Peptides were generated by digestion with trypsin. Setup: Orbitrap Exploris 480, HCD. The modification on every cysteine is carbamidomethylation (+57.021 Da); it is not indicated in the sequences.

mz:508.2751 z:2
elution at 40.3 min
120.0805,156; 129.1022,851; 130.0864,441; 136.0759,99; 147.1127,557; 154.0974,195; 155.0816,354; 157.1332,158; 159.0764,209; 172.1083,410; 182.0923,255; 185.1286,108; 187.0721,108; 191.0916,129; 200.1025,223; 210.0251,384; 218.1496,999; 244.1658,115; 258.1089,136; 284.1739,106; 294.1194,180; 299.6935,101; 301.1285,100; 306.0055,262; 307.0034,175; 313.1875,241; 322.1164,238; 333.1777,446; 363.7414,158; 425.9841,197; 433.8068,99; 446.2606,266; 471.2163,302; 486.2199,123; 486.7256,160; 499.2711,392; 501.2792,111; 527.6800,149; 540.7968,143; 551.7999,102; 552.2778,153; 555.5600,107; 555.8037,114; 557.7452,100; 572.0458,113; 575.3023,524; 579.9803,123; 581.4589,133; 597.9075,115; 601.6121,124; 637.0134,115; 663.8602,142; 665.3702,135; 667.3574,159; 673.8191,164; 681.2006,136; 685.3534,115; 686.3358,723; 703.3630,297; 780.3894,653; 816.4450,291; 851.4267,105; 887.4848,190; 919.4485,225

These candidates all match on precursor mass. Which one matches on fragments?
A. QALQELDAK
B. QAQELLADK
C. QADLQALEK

The answer is A. For the b and y ions, the match counts are 10 for A, 6 for B and 4 for C.

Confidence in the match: 99%
Interpreted peaks: {"147.1127": "y1", "218.1496": "y2", "333.1777": "y3", "446.2606": "y4", "575.3023": "y5", "703.3630": "y6", "816.4450": "y7", "887.4848": "y8", "200.1025": "b2", "313.1875": "b3", "129.1022": "y1-H2O", "130.0864": "y1-NH3", "685.3534": "y6-H2O", "686.3358": "y6-NH3", "182.0923": "b2-H2O", "552.2778": "b5-H2O", "780.3894": "b7-H2O", "851.4267": "b8-H2O", "172.1083": "a2", "499.2711": "prec-H2O++", "157.1332": "int(AL-CO)", "159.0764": "int(DA-CO)", "185.1286": "int(AL)", "187.0721": "int(DA)", "258.1089": "int(QE)", "486.2199": "int(QELD)"}